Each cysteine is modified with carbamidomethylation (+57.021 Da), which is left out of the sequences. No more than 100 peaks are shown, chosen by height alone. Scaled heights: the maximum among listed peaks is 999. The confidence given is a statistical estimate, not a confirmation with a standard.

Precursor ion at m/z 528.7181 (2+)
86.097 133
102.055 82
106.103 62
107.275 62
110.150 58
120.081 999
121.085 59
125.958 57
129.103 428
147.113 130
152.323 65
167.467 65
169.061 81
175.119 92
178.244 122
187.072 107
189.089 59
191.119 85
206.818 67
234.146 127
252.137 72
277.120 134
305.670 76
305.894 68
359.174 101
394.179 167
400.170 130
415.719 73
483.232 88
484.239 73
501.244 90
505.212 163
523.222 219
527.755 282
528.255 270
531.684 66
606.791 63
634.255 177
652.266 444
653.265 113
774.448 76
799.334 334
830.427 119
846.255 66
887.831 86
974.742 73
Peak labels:
| m/z | ion |
|---|---|
| 147.113 | y1 +K |
| 234.146 | y2 +S |
| 394.179 | y3 +C |
| 523.222 | y4 +E |
| 652.266 | y5 +E |
| 799.334 | y6 +F |
| 400.170 | y6 2+ |
| 187.072 | b2 +EG |
| 129.103 | y1-H2O |
| 505.212 | y4-H2O |
| 634.255 | y5-H2O |
| 169.061 | b2-H2O |
| 102.055 | a1 |
| 277.120 | FE internal |
| 120.081 | F immonium |
| 121.085 | F immonium 13C |
| 653.265 | y5 13C |
Leading candidate: EGAFEECSK (prob. 0.99)
Modified residues: only the fixed ones; Share of listed intensity explained: 59%; Bond coverage: 7 of 8; Neutral mass: 1055.422 Da

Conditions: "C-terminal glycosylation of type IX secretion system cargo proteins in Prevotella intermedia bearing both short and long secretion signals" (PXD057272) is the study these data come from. Sample: Prevotella intermedia ATCC 25611 = DSM 20706. Sample conditions: strain: ATCC 25611; medium: brain-heart infusion and tryptic soy broth with hemin, vitamin K and cysteine; time: 24 h growth. Digest: trypsin. Note that the instrument was Orbitrap Fusion Lumos.